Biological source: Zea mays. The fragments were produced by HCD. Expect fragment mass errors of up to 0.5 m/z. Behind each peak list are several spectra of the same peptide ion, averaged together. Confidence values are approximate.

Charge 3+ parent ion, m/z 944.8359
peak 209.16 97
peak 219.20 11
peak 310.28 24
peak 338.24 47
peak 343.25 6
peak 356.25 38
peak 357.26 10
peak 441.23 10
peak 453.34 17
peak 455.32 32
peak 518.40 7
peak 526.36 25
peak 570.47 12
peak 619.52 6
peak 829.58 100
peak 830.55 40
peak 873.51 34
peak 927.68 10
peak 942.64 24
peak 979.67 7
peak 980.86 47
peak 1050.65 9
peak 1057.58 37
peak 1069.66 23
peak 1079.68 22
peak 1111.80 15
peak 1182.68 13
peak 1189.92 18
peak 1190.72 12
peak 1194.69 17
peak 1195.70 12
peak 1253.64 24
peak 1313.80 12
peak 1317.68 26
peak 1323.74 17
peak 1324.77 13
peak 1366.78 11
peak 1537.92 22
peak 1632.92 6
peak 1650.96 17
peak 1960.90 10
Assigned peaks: 829.58 (y7); 942.64 (y8); 1079.68 (y9); 1194.69 (y10); 1323.74 (y11); 1537.92 (y13); 1650.96 (y14); 980.86 (y17^2+); 1189.92 (y21^2+); 209.16 (b2); 356.25 (b3); 455.32 (b4); 526.36 (b5); 873.51 (b8); 1069.66 (b10); 1182.68 (b11); 1632.92 (y14-H2O); 338.24 (b3-H2O); 219.20 (b4-H2O^2+); 357.26 (b3 iso1); 830.55 (y7 iso1); 1195.70 (y10 iso1); 1324.77 (y11 iso1)
Suggested sequence: HAFVASPYPVIITLEDHLPSQLQEK
How sure: 99%
Also possible: none found
PTMs: none | Monoisotopic mass: 2831.4858 Da | Bonds covered: 13 of 24